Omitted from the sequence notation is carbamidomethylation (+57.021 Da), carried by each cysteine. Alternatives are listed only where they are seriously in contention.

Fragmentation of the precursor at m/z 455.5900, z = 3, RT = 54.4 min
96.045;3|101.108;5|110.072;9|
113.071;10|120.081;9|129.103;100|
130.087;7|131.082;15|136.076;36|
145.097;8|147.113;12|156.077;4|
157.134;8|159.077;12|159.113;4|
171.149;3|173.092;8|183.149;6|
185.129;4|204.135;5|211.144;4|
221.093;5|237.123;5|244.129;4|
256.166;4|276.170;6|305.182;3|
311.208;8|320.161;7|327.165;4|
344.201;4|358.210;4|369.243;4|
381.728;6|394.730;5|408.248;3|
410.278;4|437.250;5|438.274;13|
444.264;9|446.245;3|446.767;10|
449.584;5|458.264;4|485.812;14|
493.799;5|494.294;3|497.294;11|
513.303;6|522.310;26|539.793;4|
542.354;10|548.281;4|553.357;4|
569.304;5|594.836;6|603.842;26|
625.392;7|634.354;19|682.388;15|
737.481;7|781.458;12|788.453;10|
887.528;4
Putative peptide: GTYGVVYKGRHK (90%)
Molecular formula: C62H97N19O16; Monoisotopic mass: 1363.7361 Da; Error: +8.9 ppm; Matched intensity: 53%; From protein: Cyclin-dependent kinase 1 (CDK1, P06493); Residues: 13-24; Protein's organism: Homo sapiens; Order taken from the database: G1-T2, G9-H11
What each peak is: y1-H2O at 129.103, immonium Y at 136.076, y10²⁺ at 603.842, y9²⁺ at 522.310, a2 at 131.082, y1 at 147.113, b2 at 159.077, y4 at 497.294, y6 at 788.453, y7²⁺ at 444.264, immonium H at 110.072, int. YGV at 320.161, y1-NH3 at 130.087, y5 at 625.392, immonium K at 101.108, y6²⁺ at 394.730, y8²⁺ at 493.799, precursor-H2O³⁺ at 449.584, y7 at 887.528, int. GVV at 256.166

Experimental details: Sample: Homo sapiens. The sample: material: glioblastoma cell line cells. Frag. method: HCD.